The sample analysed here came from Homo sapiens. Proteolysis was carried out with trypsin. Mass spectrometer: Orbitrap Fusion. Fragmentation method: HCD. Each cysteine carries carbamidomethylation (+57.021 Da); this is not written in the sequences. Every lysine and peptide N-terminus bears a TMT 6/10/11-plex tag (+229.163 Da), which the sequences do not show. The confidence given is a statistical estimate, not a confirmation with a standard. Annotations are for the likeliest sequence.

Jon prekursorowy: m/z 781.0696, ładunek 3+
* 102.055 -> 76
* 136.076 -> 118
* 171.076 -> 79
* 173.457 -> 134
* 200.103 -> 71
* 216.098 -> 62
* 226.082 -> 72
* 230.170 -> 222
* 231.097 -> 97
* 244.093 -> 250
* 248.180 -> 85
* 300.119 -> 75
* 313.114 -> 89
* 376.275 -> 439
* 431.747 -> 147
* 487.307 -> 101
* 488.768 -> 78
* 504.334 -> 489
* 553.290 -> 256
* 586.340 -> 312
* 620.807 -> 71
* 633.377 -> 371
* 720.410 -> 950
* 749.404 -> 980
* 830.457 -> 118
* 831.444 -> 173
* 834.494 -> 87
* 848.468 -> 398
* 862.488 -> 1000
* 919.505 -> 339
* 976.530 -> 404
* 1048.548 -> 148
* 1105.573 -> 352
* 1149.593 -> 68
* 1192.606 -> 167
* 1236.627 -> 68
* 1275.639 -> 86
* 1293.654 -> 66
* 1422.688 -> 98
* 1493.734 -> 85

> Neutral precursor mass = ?
2340.187 Da. Working: subtract the proton mass 1.00728 from the m/z, then multiply by 3.

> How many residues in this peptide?
16 residues in total.

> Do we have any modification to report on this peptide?
No reportable modification.

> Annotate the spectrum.
m/z 376.28: y_1 +K
m/z 504.33: y_2 +Q
m/z 633.38: y_3 +E
m/z 720.41: y_4 +S
m/z 848.47: y_5 +Q
m/z 919.51: y_6 +A
m/z 1048.55: y_7 +E
m/z 1149.59: y_8 +T
m/z 1236.63: y_9 +S
m/z 586.34: b_3 +IEN
m/z 749.40: b_4 +Y
m/z 862.49: b_5 +I
m/z 976.53: b_6 +N
m/z 1105.57: b_7 +E
m/z 1192.61: b_8 +S
m/z 1293.65: b_9 +T
m/z 1422.69: b_10 +E
m/z 1493.73: b_11 +A
m/z 487.31: y_2-NH3
m/z 830.46: y_5-H2O
m/z 831.44: y_5-NH3
m/z 1275.64: b_9-H2O
m/z 834.49: a_5
m/z 200.10: int(AQ)
m/z 216.10: int(QS)
m/z 226.08: int(EN-H2O)
m/z 231.10: int(TE)
m/z 244.09: int(EN)
m/z 102.06: imm E
m/z 136.08: imm Y
m/z 230.17: cleaved tag

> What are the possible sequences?
IENYINESTEAQSEQK 0.99

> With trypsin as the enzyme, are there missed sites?
No, none.